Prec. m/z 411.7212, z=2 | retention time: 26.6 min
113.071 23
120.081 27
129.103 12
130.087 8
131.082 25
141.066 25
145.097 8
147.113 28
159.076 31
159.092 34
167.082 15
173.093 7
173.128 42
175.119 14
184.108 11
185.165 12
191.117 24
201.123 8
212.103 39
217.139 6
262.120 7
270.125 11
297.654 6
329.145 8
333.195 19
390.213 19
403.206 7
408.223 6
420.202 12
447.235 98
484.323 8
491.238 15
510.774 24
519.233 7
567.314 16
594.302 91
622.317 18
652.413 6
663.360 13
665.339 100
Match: SLDVNFK (likely, 75%)
Marked peaks: 173.128: a2, 147.113: y1, 120.081: F immonium, 622.317: y5, 129.103: y1-H2O, 130.087: y1-NH3, 201.123: b2, 403.206: precursor-NH3++, 408.223: y3
Likely also present: GTAFGGWK, 2+, precursor 412.21. Ions: 159.076: b2, 390.213: y3, 447.235: y4, 594.302: y5, 665.339: y6

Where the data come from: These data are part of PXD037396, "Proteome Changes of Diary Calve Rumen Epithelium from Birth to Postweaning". The sample material stems from Bos taurus. Sample details: strain: Holstein; material: rumen epithelium. Cleaved with trypsin. Note that the data were acquired on Q Exactive HF with HCD fragmentation.